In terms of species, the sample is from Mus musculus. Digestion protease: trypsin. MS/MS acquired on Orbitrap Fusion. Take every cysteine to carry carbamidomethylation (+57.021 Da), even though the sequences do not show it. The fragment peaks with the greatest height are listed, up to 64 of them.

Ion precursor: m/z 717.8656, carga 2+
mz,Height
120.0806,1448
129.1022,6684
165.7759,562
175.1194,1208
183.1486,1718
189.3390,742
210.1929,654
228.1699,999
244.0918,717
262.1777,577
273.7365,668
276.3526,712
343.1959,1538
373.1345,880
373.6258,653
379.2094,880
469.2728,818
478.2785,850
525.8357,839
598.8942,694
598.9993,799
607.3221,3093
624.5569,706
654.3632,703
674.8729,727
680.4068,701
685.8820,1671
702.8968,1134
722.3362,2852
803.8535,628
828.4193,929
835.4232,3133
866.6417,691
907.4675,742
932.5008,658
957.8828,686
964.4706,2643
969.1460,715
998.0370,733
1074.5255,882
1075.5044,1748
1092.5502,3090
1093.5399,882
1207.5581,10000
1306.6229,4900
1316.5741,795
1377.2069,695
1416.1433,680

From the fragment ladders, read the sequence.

The precursor appears at m/z 717.8656 with charge 2+; its neutral mass is 1433.717 Da.

y series, reading in from the C-terminus, initial value water plus a proton (19.018):
y1 175.1194: +156.1016 = R
y3 379.2094: +204.0900 = a mass that would fit F + G
y4 478.2785: +99.0691 = V
y5 607.3221: +129.0436 = E
y6 722.3362: +115.0141 = D
y7 835.4232: +113.0870 = L/I
y8 964.4706: +129.0474 = E
y10 1207.5581: +243.0875 = a mass that would fit D + Q, or E + N, or G + W
y11 1306.6229: +99.0648 = V
From the final y ion to the whole peptide (MH+): 128.10 = K

b series, read from the N-terminus, starting from a proton (1.007):
b2 228.1699: +227.1626 = a mass that would fit K + V
b3 343.1959: +115.0260 = D
b ion 828.4193: +485.2234 = an unassigned stretch

Joining the ladders at b 343.1959 and y 964.4706: 128.06 = Q

Sequence with mass gaps: KVDQELDEV[gap 204.0900]R. Read L as L or I.

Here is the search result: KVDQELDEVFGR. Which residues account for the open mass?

Gap 204.0900 -> FG (204.090)
The whole peptide comes to 1433.715 Da, against 1433.717 measured.

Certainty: very strong
Identified fragments: 1207.5581 = y(10); 1306.6229 = y(11); 835.4232 = y(7); 607.3221 = y(5); 1092.5502 = y(9); 722.3362 = y(6); 964.4706 = y(8); 1075.5044 = y(9)-NH3; 343.1959 = b(3); 120.0806 = immonium F; 175.1194 = y(1); 228.1699 = b(2); 828.4193 = b(7); 1074.5255 = y(9)-H2O; 373.1345 = int DQE; 379.2094 = y(3); 478.2785 = y(4); 244.0918 = int DQ